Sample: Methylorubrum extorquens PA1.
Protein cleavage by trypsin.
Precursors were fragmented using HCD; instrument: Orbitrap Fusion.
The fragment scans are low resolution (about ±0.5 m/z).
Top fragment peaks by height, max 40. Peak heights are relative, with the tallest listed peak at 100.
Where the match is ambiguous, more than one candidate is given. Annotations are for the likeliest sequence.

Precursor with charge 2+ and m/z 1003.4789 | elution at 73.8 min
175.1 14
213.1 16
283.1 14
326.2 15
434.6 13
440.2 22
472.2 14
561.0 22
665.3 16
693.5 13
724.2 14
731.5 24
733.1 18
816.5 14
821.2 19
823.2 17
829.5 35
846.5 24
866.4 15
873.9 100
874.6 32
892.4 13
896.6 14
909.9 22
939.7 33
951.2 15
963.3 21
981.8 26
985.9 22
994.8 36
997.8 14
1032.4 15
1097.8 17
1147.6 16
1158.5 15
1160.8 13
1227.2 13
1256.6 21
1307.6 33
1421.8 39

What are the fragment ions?
- y1, 175.1
- b4, 472.2
- y7, 731.5
- y15-H2O++, 816.5
- y8-NH3, 829.5
- y8, 846.5
- y16++, 873.9
- y17++, 939.7
- precursor-H2O++, 994.8
- y11, 1147.6
- y12, 1307.6
- y13, 1421.8

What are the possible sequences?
{"KMPDLNC(+57.02)DSVDAAVAMIR": "confident, 99%"}